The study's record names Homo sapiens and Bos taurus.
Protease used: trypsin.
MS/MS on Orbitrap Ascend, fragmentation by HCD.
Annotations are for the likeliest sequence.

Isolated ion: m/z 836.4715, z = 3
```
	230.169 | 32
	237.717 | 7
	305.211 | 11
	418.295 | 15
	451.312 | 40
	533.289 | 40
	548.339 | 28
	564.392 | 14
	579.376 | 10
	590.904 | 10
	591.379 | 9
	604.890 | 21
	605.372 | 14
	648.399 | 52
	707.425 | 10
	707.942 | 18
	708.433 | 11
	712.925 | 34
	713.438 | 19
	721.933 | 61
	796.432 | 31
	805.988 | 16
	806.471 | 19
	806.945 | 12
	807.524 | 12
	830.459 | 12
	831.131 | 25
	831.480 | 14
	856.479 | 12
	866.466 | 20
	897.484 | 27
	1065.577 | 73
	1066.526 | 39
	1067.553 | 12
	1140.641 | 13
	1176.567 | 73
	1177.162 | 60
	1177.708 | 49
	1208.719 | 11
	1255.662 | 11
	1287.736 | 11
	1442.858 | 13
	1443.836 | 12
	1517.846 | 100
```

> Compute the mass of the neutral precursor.
Result 2506.393 Da; calc: (m/z − 1.00728) × 3.

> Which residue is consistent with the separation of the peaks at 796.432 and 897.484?
A difference of 101.052 is observed; it matches threonine (T), residue mass 101.048.

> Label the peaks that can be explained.
451.312 [y1], 579.376 [y2], 796.432 [y4], 897.484 [y5], 1065.577 [y7], 533.289 [y7 2+], 548.339 [b4 2+], 604.890 [b5 2+], 648.399 [b6 2+], 1442.858 [b7], 721.933 [b7 2+], 805.988 [b9 2+], 712.925 [b7-H2O 2+], 713.438 [b7-NH3 2+]

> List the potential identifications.
#1 [TMTpro]-MK[TMTpro]LNISFPATGC[Carbamidomethyl]QK[TMTpro] (prob. 99%)

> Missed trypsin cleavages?
Number missed: 1, directly after K2.

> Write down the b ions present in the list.
b4, b5, b6, b7 and b9.

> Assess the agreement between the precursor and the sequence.
With a calculated m/z of 836.4813, the error comes to -11.8 ppm.

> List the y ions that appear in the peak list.
y1, y2, y4, y5 and y7.